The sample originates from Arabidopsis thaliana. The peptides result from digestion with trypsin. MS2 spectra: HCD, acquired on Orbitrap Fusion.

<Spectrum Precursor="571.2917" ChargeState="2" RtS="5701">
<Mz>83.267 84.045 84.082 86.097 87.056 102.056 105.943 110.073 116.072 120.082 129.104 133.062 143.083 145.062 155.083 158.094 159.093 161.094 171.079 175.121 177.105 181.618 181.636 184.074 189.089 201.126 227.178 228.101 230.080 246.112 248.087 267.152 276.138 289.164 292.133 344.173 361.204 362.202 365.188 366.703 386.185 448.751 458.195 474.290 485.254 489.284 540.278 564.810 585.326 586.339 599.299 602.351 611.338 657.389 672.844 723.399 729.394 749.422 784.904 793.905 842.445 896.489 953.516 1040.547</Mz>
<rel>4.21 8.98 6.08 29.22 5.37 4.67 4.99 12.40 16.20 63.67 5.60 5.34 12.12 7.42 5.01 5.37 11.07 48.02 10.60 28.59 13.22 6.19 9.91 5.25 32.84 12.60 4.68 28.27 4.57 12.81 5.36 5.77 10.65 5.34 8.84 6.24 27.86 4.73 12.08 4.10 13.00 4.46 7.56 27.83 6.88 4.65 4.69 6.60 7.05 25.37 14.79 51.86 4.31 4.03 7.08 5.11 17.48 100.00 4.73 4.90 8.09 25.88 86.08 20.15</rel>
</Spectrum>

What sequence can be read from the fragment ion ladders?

Taking the precursor at m/z 571.2917 with its charge of 2+, we get a neutral mass of 1140.569 Da.

For the y series, read from the C-terminus and start from water plus a proton (19.018):
y1 175.121: +156.103 = R
y2 361.204: +186.083 = W
y3 474.290: +113.086 = L/I
y4 602.351: +128.061 = Q
y5 749.422: +147.071 = F
y6 896.489: +147.067 = F
y7 953.516: +57.027 = G
y8 1040.547: +87.031 = S
Last y ion to whole peptide (MH+): 101.03 = T

With a proton (1.007) as the starting point, the b ladder from the N-terminus reads:
b2 189.089: +188.082 = maybe G + M, or S + T; order not shown
b3 246.112: +57.023 = G

The peptide TSGFFQIWR is the match, with a theoretical mass of 1140.572 Da. The masses do not tell L from I, so that choice is not read from the ladders.

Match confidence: high
Labelled peaks:
y5	749.422
y7	953.516
imm. F	120.082
y4	602.351
a2	161.094
b2	189.089
imm. L/I	86.097
y1	175.121
b3-H2O	228.101
y2	361.204
y3	474.290
y6	896.489
y8	1040.547
b3	246.112
imm. W	159.093
FQ internal	276.138
b2-H2O	171.079
imm. Q-NH3	84.045
SGF internal	292.133
SG internal	145.062
y4-NH3	585.326
y2-NH3	344.173
y1-NH3	158.094
y6²⁺	448.751
y5-NH3²⁺	366.703